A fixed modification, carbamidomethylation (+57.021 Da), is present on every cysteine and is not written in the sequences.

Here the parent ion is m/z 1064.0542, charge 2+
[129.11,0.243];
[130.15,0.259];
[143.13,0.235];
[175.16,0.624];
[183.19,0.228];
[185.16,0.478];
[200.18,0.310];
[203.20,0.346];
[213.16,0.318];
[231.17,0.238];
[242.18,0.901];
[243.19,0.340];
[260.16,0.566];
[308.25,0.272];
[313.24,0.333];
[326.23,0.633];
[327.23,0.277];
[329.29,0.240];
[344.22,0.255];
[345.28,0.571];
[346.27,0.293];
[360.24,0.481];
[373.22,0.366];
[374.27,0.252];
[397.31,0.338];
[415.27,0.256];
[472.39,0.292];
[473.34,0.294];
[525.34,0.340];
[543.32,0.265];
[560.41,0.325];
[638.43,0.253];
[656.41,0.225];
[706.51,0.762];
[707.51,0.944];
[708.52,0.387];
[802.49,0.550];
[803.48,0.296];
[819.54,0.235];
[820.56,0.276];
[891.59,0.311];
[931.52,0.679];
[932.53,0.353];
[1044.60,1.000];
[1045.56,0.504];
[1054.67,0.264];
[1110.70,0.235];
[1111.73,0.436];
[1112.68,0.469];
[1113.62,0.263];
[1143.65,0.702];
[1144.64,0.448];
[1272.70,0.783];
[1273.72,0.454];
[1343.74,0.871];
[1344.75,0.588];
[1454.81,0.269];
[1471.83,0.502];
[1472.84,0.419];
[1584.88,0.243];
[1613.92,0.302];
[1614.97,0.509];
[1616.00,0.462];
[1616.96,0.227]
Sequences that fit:
#1 ETIAQLQAEVLENQSIANR	0.99
Modifications: none | Monoisotopic mass: 2126.0968 Da | Error: -1.4 ppm | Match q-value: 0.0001 | Neutral mass: 2126.094 Da
Marked peaks: y9 (1044.60), y12 (1343.74), y11 (1272.70), y10 (1143.65), y8 (931.52), b3-H2O (326.23), y1 (175.16), y12 isotope (1344.75), y7 (802.49), y9 isotope (1045.56), y13 (1471.83), y3 (360.24), y11 isotope (1273.72), y10 isotope (1144.64), y13 isotope (1472.84), y8 isotope (932.53), a2 (203.20), b5-H2O (525.34), b4-H2O (397.31), y5 (560.41), b2-H2O (213.16), y7 isotope (803.48), y4 (473.34), y13-NH3 (1454.81), b5 (543.32), b4 (415.27), b3 (344.22), b6-H2O (638.43), y14 (1584.88), b2 (231.17), b6 (656.41)

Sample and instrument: Sample species: Exaiptasia diaphana. The sample: material: host tissue fraction (symbionts removed). The digestion used trypsin. Fragmentation: HCD; instrument: Orbitrap Fusion Lumos. Expect fragment mass errors of up to 0.5 m/z.